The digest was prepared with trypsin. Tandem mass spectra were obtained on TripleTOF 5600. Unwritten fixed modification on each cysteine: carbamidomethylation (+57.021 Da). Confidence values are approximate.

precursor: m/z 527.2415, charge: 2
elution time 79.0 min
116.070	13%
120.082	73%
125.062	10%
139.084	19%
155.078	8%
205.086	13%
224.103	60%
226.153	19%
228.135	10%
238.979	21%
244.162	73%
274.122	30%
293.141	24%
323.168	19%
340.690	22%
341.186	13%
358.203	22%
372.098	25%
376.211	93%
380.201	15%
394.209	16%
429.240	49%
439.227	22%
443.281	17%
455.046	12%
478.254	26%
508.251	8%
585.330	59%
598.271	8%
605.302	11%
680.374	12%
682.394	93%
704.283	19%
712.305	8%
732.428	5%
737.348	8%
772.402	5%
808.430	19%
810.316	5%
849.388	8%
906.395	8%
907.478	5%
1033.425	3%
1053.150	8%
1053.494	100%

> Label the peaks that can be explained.
ion	m/z
immonium F	120.082
y2-H2O	226.153
y2	244.162
b3-H3PO4	274.122
y3-NH3	341.186
y3	358.203
b3	372.098
y8-H3PO4++	376.211
y4	429.240
internal-PGVAN	439.227
precursor-H3PO4++	478.254
y6	585.330
y7	682.394
y9-H3PO4	808.430
b8	810.316
y8	849.388
y9	906.395

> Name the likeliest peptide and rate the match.
FGS(+79.97)PGVANPK (0.99)

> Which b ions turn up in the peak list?
b3 and b8.